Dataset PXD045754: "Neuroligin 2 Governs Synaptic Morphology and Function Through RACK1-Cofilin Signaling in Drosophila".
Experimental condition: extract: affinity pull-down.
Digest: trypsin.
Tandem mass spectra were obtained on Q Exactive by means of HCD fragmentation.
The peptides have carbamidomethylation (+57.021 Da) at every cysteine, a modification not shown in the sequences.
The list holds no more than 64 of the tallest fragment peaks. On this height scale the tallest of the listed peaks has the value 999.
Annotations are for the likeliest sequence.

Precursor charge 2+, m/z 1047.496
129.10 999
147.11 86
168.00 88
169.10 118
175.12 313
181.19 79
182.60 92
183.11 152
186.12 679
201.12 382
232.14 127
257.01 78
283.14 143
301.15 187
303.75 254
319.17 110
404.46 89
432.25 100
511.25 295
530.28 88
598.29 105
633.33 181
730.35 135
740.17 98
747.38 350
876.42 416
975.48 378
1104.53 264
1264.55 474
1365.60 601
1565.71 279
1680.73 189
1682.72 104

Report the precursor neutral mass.
By the relation M = (m/z − 1.00728) × 2, M is 2092.977 Da.

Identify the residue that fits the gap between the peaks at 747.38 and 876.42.
Observed 129.04, residue mass 129.04, matched to glutamate (E).

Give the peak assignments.
y1 (175.12) | int GK (186.12) | a2 (201.12) | int GKD (301.15) | y3 (319.17) | y4 (432.25) | b5-H2O (511.25) | b6-H2O (598.29) | y7 (633.33) | y8-NH3 (730.35) | y8 (747.38) | y9 (876.42) | y10 (975.48) | y11 (1104.53) | y12 (1264.55) | y13 (1365.60) | y15 (1565.71) | y16 (1680.73)

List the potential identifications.
EVGKDSLTCEVENGGSLGSR (firm, 99%)

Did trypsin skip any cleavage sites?
n = 1; after K4.

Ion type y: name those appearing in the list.
y1, y3, y4, y7, y8, y9, y10, y11, y12, y13, y15 and y16.